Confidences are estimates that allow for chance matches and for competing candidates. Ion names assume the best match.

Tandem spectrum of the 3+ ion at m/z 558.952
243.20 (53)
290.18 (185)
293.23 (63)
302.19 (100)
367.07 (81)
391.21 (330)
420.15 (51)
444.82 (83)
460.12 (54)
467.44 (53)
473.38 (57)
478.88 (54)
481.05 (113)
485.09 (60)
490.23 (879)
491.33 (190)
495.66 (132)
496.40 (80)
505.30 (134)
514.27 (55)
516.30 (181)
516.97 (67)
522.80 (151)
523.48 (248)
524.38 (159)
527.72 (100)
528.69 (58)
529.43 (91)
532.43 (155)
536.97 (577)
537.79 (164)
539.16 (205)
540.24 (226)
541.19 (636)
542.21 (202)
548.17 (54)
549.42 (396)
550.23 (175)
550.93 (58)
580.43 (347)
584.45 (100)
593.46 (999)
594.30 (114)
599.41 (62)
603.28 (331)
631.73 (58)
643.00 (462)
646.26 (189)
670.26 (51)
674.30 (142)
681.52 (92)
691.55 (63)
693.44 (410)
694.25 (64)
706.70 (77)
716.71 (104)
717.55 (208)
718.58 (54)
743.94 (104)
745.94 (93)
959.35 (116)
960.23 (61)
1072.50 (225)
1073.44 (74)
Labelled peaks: 290.18 is y2+; 302.19 is y5++; 391.21 is y3+; 444.82 is b9++; 490.23 is y4+; 491.33 is y4+ iso1; 516.30 is b5+ or y9++; 527.72 is b11-H2O++; 536.97 is b11++; 580.43 is y11++; 584.45 is b12-H2O++; 593.46 is b12++; 603.28 is y5+; 643.00 is b13++; 646.26 is y12++; 681.52 is y13++; 693.44 is b14++; 959.35 is b10+; 960.23 is b10+ iso1; 1072.50 is b11+; 1073.44 is b11+ iso1
Interpretation: EALAMGADEAILVTDR
Chance of being right: 99%
Also possible: n/a
PTMs: none; Theoretical neutral mass: 1673.8294 Da; Backbone bonds with an ion: 9 of 15; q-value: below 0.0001; Residues whose order the peaks leave open: E1-L3, G6-E9, D15-R16

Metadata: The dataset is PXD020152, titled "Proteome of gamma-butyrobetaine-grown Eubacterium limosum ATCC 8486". Sample species: Eubacterium limosum. Sample details: strain: ATCC 8486; genome: CP019962.1; material: cells; treatment: gamma-butyrobetaine as growth substrate; dose: 50 mM; medium: defined anaerobic low salt medium. Protease used: trypsin. For these measurements the instrument was Orbitrap Fusion. Fragment masses are of low resolution, good to about 0.5 m/z.